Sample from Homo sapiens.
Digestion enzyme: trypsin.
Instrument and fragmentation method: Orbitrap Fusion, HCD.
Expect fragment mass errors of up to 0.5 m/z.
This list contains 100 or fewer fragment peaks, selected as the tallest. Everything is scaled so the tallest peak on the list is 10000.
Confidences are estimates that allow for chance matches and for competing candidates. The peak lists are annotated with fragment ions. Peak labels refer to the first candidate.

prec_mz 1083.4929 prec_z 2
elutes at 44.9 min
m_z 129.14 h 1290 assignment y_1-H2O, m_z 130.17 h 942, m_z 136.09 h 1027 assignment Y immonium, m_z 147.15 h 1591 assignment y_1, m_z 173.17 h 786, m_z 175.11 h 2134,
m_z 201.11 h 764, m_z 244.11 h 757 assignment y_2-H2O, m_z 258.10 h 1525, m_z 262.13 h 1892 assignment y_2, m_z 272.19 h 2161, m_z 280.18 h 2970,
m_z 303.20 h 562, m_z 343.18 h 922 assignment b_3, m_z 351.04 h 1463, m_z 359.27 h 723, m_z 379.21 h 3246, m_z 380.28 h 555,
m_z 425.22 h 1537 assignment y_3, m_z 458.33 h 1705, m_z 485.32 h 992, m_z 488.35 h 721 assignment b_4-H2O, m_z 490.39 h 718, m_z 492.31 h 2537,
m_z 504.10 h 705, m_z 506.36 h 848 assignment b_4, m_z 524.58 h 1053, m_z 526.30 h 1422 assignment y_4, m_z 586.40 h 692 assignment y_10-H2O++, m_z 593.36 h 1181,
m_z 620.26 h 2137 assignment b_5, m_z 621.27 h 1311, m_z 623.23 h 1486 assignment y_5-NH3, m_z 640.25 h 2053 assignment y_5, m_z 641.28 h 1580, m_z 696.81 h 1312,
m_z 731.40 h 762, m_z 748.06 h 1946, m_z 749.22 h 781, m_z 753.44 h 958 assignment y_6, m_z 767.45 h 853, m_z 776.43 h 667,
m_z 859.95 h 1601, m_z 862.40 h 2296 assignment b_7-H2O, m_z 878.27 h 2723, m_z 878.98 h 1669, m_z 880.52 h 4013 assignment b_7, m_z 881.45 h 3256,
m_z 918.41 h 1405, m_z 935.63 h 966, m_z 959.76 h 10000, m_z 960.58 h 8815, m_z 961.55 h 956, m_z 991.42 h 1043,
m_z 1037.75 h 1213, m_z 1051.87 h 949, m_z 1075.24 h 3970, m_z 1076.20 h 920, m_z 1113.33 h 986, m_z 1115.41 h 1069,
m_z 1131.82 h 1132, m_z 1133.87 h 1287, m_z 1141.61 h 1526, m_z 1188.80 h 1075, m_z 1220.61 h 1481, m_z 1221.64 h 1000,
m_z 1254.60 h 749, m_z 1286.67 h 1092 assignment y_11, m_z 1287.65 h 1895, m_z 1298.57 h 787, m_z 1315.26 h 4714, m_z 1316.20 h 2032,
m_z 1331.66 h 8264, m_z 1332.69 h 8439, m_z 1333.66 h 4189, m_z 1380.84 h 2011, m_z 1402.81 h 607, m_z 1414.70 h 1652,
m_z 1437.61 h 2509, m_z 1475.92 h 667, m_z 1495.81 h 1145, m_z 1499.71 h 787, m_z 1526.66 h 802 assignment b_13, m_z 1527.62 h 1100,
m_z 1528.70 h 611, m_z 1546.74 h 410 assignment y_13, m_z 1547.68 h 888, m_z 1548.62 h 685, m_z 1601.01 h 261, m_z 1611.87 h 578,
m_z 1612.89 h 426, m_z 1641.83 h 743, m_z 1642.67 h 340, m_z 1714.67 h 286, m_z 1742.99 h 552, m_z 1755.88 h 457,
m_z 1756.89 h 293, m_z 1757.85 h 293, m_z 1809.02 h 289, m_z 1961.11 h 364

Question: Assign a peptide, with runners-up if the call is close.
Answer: ARDYNPYPYSDAINTYDK
Probability correct: 99%

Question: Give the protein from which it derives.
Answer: CLIP-associating protein 1 (CLASP1, Q7Z460), residues 1261 to 1278.